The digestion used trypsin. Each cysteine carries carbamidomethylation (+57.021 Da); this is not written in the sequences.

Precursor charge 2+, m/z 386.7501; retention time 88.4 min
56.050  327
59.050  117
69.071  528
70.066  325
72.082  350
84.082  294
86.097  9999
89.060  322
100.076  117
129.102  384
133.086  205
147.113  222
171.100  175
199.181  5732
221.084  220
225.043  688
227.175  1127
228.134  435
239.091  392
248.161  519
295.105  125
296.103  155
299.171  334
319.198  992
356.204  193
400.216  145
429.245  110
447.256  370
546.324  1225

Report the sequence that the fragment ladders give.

The 2+ precursor at m/z 386.7501 corresponds to a neutral mass of 771.486 Da.

The y ions, taken from the C-terminus, build up from water plus a proton (19.018):
y1 147.113: +128.095 = K
y2 248.161: +101.048 = T
y3 319.198: +71.037 = A
y4 447.256: +128.058 = Q
y5 546.324: +99.068 = V
Intact peptide (MH+) less the final y ion: 226.17 = perhaps L/I + L/I

That gives <226.17>VQATK; these steps do not settle the rest.

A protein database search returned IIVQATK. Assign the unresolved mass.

II accounts for the 226.17 gap (calc. 226.168).
The peptide's calculated mass is 771.485 Da.

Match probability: 0.99
Assignments:
86.097 → immonium L/I
199.181 → a2
546.324 → y5
227.175 → b2
319.198 → y3
248.161 → y2
228.134 → internal VQ
129.102 → y1-H2O
447.256 → y4
72.082 → immonium V
299.171 → internal VQA
84.082 → immonium K-NH3
147.113 → y1
400.216 → internal VQAT
429.245 → y4-H2O